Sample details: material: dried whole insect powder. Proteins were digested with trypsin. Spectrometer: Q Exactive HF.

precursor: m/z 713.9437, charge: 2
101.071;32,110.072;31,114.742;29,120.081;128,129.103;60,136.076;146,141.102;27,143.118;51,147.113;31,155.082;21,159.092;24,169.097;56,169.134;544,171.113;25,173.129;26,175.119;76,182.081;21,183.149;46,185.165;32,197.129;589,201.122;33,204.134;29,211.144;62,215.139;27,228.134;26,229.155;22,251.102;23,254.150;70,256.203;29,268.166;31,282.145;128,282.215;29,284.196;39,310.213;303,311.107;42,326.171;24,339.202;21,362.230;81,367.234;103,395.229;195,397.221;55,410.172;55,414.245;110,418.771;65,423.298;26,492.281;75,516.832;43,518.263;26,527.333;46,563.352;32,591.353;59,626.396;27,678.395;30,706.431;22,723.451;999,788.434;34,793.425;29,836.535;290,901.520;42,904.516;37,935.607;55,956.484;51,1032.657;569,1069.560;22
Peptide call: [Gln->pyro-Glu]-QAVLPVLPVLPAAR
Reliability: 0.99
Molecular formula: C68H115N17O16
Precursor mass error: +1.5 ppm
Share of listed intensity explained: 81%
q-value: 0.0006
Order not shown by the fragments: Q1-V3, P11-A13
Peak labels: y1 +R = 175.119 | y4 +PAA = 414.245 | y5 +L = 527.333 | y6 +V = 626.396 | y7 +P = 723.451 | y7^2+ = 362.230 | y8 +L = 836.535 | y8^2+ = 418.771 | y9 +V = 935.607 | y10 +P = 1032.657 | y10^2+ = 516.832 | b3 +[Gln->pyro-Glu]-QAV = 282.145 | b4 +L = 395.229 | b5 +P = 492.281 | b6 +V = 591.353 | y4-NH3 = 397.221 | y7-NH3 = 706.431 | a2 = 155.082 | a3 = 254.150 | a4 = 367.234 | a6 = 563.352 | internal-PA-CO = 141.102 | internal-AV-CO = 143.118 | internal-PA = 169.097 | internal-PV-CO = 169.134 | internal-AV = 171.113 | internal-LP-CO = 183.149 | internal-PV = 197.129 | internal-LP = 211.144 | internal-AVL = 284.196 | internal-VLP = 310.213 | internal-LPVL = 423.298 | imm Q = 101.071